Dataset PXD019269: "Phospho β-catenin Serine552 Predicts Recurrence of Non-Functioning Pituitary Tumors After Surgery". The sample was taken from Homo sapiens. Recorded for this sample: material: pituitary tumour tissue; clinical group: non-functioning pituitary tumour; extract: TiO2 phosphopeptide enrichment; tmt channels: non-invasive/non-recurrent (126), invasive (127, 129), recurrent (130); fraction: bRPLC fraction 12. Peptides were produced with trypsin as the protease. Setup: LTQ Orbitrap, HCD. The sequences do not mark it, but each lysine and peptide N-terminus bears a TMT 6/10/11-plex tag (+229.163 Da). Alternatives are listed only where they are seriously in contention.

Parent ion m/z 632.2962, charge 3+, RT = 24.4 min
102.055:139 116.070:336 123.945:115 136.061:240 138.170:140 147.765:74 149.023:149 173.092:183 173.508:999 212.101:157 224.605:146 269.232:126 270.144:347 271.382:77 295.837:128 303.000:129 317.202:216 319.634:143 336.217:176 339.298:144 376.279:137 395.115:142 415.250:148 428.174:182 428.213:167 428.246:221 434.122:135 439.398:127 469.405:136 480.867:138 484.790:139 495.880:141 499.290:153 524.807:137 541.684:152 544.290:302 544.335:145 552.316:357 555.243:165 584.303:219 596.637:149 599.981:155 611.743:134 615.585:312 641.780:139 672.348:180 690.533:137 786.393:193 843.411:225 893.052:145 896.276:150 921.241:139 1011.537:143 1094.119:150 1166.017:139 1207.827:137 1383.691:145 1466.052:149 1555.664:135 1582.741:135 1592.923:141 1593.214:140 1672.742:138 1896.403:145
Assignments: 116.070 y1 +P, 173.092 y2 +G, 270.144 y3 +P, 415.250 b2 +NA, 544.290 b3 +E, 672.348 b4 +Q, 786.393 b5 +N, 843.411 b6 +G, 102.055 E immonium
Peptide call: NAEQNGPVDGQGDNPGP, probability 99%
Mods: only the fixed ones
Formula: C74[13C]4H120N23[15N]O31
Precursor mass error: +0.6 ppm
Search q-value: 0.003
Protein match: Heat shock 70 kDa protein 4 (HSPA4, P34932)
Taxon: Homo sapiens
Measured neutral mass: 1893.867 Da
Order not shown by the fragments: N1-A2, P7-N14